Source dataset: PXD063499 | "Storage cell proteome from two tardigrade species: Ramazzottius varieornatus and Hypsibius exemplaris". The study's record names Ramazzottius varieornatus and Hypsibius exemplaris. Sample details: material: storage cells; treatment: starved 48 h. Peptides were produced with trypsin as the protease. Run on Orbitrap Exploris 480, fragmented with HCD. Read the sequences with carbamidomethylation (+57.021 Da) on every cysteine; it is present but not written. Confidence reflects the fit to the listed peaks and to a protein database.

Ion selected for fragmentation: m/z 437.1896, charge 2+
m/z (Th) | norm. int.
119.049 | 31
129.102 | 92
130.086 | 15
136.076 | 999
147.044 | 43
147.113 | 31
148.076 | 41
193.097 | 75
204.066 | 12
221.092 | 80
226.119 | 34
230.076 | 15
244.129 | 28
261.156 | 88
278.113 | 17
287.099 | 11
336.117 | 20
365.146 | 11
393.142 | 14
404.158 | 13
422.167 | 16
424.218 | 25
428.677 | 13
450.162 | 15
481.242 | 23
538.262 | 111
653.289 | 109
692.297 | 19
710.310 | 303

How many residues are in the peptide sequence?
Length: 8 residues.

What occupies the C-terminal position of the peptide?
K (lysine).

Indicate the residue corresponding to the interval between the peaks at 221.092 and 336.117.
The spacing of 115.025 matches aspartate (D), whose residue mass is 115.027.

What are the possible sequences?
YGDGGYNK
Posterior probability: 99%

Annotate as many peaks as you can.
mz,ion
129.102,y1-H2O
130.086,y1-NH3
136.076,immonium Y
147.113,y1
193.097,a2
221.092,b2
230.076,internal GDG
244.129,y2-NH3
261.156,y2
278.113,internal YN
287.099,internal GDGG
336.117,b3
365.146,a4
393.142,b4
422.167,a5
424.218,y3
428.677,parent-NH3++
450.162,b5
481.242,y4
538.262,y5
653.289,y6
692.297,y7-H2O
710.310,y7

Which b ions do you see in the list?
b2, b3, b4 and b5.